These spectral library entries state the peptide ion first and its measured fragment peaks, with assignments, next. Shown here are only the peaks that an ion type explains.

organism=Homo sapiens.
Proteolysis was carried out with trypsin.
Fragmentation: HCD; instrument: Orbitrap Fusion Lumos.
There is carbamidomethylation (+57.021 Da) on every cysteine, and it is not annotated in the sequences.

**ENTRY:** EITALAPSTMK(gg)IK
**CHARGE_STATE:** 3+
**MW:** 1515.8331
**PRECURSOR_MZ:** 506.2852
# M/Z	RA	ion
145.097	17	TA-CO internal
147.112	9	y1
157.097	7	PS-CO internal
157.133	14	AL-CO internal
173.092	28	TA internal
185.092	9	PS internal
185.128	20	AL internal
215.139	64	a2
225.123	9	b2-H2O
243.134	10	b2
260.197	11	y2
286.176	38	ITA internal
326.171	36	b3-H2O
357.214	13	TALA internal
397.208	32	b4-H2O
415.219	11	b4
450.752	8	y7-H2O++
459.758	100	y7++
495.276	13	y8++
502.335	31	y3
510.292	10	b5-H2O
633.375	31	y4
659.320	10	PSTMK(gg) internal
734.423	37	y5
772.406	13	PSTMK(gg)I internal
821.454	54	y6
900.493	14	y7-H2O
918.508	80	y7
989.543	17	y8
Probability correct: 0.98

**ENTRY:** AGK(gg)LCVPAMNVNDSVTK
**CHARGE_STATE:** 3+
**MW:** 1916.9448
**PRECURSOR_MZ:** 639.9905
# M/Z	RA	ion
169.096	26	PA internal
248.158	20	y2
371.203	23	b3
434.257	28	y4
484.285	25	b4
588.290	100	y11++
644.326	34	b5
663.329	88	y6
743.391	76	b6
762.399	43	y7
876.439	91	y8
911.469	34	b8
1007.483	72	y9
1078.517	58	y10
1175.576	96	y11
Probability correct: 0.99

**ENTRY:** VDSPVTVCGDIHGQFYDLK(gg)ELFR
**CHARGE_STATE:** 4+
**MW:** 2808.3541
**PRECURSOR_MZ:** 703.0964
# M/Z	RA	ion
175.118	14	y1
187.107	22	a2
215.102	50	b2
298.175	16	PVT internal
302.135	13	b3
435.272	20	y3
564.315	28	y4
806.451	21	y5
836.742	17	y20+++
976.492	18	y15++
1034.565	17	y7
1056.504	53	y16++
1057.007	100	y16++ iso1
1106.031	23	y17++
1106.541	40	y17++ iso1
1156.560	50	y18++
1157.062	90	y18++ iso1
1529.772	19	y11
1530.784	28	y11 iso1
Probability correct: 0.99